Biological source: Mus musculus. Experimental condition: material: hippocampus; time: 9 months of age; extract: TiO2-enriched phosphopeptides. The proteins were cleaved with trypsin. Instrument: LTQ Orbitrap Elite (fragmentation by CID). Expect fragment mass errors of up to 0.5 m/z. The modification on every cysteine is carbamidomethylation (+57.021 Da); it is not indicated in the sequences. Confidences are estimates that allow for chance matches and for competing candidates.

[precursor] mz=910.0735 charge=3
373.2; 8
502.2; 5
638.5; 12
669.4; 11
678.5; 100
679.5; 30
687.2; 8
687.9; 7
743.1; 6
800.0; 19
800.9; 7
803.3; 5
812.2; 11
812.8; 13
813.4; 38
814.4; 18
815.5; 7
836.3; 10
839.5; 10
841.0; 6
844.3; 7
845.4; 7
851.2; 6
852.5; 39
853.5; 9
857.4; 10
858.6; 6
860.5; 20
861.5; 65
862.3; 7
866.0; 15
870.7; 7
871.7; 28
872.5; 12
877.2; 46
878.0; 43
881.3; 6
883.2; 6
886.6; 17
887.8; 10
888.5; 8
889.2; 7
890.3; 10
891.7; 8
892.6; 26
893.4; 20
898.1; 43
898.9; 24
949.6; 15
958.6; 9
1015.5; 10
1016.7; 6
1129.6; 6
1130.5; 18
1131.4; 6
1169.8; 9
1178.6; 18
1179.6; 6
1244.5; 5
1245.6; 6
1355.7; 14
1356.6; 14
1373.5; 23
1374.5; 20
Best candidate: ITNHEDGS[Phospho]PVNEPNETTPLTEPEK, favoured, 70% / IT[Phospho]NHEDGSPVNEPNETTPLTEPEK, outside chance, 20%
Ions assigned for the leading candidate: y3 (373.2), y4 (502.2), b12-H3PO4(2+) (638.5), y12-H2O(2+) (669.4), y12(2+) (678.5), y13(2+) (743.1), y14(2+) (800.0), y7 (813.4), y7 M+1 (814.4), b8-H3PO4 (836.3), b15(2+) (857.4), precursor-H3PO4(3+) (877.2), y16(2+) (898.1), b17-H2O(2+) (949.6), b17(2+) (958.6), y9 (1015.5), y9 M+1 (1016.7), b21-H3PO4(2+) (1129.6), b10 (1130.5), b10 M+1 (1131.4), b21(2+) (1178.6), b11 (1244.5), y12 (1355.7), b12 (1373.5), b12 M+1 (1374.5)